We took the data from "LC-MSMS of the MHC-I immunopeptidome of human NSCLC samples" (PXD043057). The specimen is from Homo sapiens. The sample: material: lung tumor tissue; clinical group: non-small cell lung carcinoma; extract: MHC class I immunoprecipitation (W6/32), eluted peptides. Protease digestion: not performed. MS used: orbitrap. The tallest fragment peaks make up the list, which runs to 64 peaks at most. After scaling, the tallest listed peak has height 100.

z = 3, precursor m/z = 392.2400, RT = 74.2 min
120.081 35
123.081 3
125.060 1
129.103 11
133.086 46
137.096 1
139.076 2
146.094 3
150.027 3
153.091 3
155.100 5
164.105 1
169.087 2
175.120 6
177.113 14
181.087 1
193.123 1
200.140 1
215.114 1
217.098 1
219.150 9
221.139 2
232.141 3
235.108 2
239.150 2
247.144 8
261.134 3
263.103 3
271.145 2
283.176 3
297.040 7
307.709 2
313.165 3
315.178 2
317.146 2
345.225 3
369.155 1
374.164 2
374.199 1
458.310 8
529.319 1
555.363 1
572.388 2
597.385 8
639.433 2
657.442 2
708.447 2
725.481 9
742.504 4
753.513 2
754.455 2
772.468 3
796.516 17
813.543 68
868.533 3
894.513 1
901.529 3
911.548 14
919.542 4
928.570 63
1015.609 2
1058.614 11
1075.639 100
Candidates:
1. VFDAKRLIGR - 99%
Elemental formula: C53H91N17O13
Mass error: -0.0 ppm
Share of listed intensity explained: 71%
Cleavages seen: 9 of 9
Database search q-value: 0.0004
Order taken from the database: none
Explained peaks: y9 = 1075.639 | y7 = 813.543 | y8 = 928.570 | imm. F = 120.081 | y7-NH3 = 796.516 | y8-NH3 = 911.548 | y9-NH3 = 1058.614 | y6-NH3 = 725.481 | a2 = 219.150 | y4 = 458.310 | y5-NH3 = 597.385 | b2 = 247.144 | y1 = 175.120 | y6 = 742.504 | internal-FD = 263.103 | y2 = 232.141 | y3 = 345.225 | internal-FD-CO = 235.108 | y5²⁺ = 307.709 | y9-H2O²⁺ = 529.319 | internal-AK = 200.140 | y2-NH3 = 215.114